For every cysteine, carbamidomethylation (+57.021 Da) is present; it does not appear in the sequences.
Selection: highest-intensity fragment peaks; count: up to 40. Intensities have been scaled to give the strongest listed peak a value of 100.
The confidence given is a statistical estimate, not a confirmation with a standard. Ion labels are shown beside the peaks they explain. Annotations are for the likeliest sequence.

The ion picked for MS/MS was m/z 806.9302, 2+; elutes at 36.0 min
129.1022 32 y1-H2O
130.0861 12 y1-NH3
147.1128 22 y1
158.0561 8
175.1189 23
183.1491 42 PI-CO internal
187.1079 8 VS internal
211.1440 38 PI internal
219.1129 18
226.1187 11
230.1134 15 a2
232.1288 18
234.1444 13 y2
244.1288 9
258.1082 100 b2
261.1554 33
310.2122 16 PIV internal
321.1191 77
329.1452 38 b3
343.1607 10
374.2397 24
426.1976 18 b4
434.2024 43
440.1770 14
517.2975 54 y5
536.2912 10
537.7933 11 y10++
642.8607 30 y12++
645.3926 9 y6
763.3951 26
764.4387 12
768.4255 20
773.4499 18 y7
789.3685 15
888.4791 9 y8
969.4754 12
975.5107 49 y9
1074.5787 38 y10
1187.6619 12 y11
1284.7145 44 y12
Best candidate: (carb)-DVAPIVSDQKPSVSK (confidence 99%)
Modified residues: carbamylation on the N-terminus
Formula: C69H117N19O25
Theoretical neutral mass: 1611.8468 Da
Precursor mass error: -0.6 ppm
Bonds covered: 11 of 14
Species: Homo sapiens
Neutral mass: 1611.846 Da
Order not fixed by the main ion series: D1-V2, P11-V13

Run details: The material is from Homo sapiens. The sample: clinical group: histologically normal; time: adult; material: CD4+ T cells; extract: basic reversed-phase peptide fractionation; method: basic reversed-phase fractionation, LTQ Orbitrap Elite; fraction: 18. Fragment ions were generated by HCD.